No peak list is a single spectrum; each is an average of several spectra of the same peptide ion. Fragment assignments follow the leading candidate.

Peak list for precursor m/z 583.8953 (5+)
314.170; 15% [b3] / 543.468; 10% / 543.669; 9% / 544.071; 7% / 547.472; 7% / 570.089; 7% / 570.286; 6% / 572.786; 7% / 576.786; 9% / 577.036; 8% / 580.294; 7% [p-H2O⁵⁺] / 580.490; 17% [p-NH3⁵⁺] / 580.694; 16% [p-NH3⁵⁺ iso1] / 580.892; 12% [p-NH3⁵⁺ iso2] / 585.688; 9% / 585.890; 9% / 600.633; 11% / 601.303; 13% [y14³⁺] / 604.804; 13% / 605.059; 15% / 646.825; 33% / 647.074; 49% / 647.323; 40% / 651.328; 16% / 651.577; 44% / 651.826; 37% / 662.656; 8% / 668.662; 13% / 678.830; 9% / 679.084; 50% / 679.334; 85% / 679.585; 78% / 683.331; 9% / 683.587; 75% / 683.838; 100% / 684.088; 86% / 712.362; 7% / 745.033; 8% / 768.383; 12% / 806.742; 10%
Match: ALEW[Oxidation]LADIWWDDKKHYNPSLKDR (very weak) / ALEWLADIW[Oxidation]WDDKKHYNPSLKDR (very weak) / ALEWLADIWW[Oxidation]DDKKHYNPSLKDR (very weak) / ALEWLADIWWDDKKH[Oxidation]YNPSLKDR (very weak)
Localization is not certain.

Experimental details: Precursor fragmentation: HCD.